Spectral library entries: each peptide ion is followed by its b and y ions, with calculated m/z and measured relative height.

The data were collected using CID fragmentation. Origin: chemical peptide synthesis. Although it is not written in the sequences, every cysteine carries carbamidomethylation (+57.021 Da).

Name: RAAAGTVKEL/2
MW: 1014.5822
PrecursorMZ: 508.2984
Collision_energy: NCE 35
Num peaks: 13
228.15 2 b2
261.14 3 y2
370.22 3 b4
378.23 3 b8++
389.24 15 y3
430.25 3 y9++
442.75 100 b9++
488.31 2 y4
528.29 8 b6
627.36 69 b7
646.38 2 y6
717.41 2 y7
755.45 41 b8

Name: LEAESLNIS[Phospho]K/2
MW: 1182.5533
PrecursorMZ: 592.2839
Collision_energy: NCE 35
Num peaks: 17
243.13 51 b2
314.17 19 b3
371.18 1 y6++
427.20 5 y3
443.21 20 b4
471.22 5 y8++
530.25 6 b5
535.74 8 y9++
541.24 19 y4
643.33 14 b6
654.32 10 y5
741.35 36 y6
757.37 6 b7
870.46 19 b8
941.43 100 y8
1037.46 3 b9
1070.48 3 y9

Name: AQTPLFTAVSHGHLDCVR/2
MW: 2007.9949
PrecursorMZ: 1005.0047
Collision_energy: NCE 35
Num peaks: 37
398.20 4 b4
434.22 15 y3
549.24 8 y4
590.29 1 y10++
658.36 4 b6
662.33 13 y5
676.33 1 y12++
730.89 2 b14++
749.86 9 y13++
759.40 2 b7
799.39 18 y6
806.41 2 y14++
830.44 12 b8
854.93 100 y15++
856.41 56 y7
868.41 2 b16++
905.46 41 y16++
917.95 2 b17++
929.51 15 b9
969.49 3 y17++
993.47 29 y8
1016.54 3 b10
1080.50 79 y9
1153.60 14 b11
1179.57 32 y10
1210.62 10 b12
1250.61 26 y11
1347.68 13 b13
1351.65 46 y12
1460.76 11 b14
1498.72 12 y13
1575.79 24 b15
1611.81 7 y14
1708.86 13 y15
1735.82 1 b16
1809.91 3 y16
1834.89 7 b17

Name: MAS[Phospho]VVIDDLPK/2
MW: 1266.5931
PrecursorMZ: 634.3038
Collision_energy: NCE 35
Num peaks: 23
203.08 9 b2
244.17 32 y2
294.16 2 y5++
357.25 16 y3
370.08 10 b3
400.23 9 y7++
449.77 2 y8++
469.15 12 b4
472.28 27 y4
533.27 9 y9++
568.22 25 b5
568.78 29 y10++
587.30 57 y5
681.30 6 b6
700.39 100 y6
796.33 11 b7
799.46 95 y7
898.52 17 y8
911.36 15 b8
1024.44 6 b9
1065.52 24 y9
1121.49 4 b10
1136.56 5 y10